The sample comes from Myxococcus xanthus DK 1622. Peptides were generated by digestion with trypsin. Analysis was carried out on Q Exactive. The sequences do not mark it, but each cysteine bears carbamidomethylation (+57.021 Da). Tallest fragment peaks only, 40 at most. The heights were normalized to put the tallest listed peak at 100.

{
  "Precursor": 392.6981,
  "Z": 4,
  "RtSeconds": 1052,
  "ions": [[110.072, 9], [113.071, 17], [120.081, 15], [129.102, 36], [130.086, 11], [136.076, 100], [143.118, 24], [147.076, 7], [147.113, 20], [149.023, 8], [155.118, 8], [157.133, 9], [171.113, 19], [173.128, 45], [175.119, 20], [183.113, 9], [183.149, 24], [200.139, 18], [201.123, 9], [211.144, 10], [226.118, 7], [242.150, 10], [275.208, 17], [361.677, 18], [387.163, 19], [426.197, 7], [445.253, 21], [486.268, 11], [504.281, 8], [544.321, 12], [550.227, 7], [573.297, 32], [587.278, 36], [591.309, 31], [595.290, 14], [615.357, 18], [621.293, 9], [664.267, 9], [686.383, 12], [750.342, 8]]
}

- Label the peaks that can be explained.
  129.102 y1-H2O | 130.086 y1-NH3 | 136.076 imm Y | 147.113 y1 | 173.128 a2 | 183.113 b2-H2O | 201.123 b2 | 275.208 y2 | 387.163 RDD internal | 486.268 y4-H2O | 504.281 y4 | 550.227 RDDY internal | 573.297 y5-H2O | 587.278 b5 | 591.309 y5 | 686.383 y6-H2O | 750.342 b6

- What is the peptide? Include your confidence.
  SIRDDYNISNDKK
Est. probability: 0.99
Looks chimeric with: GLAVAAQR, 2+, precursor 393.24. Ions: 171.113 b2 | 175.119 y1 | 242.150 b3 | 445.253 y4 | 544.321 y5 | 615.357 y6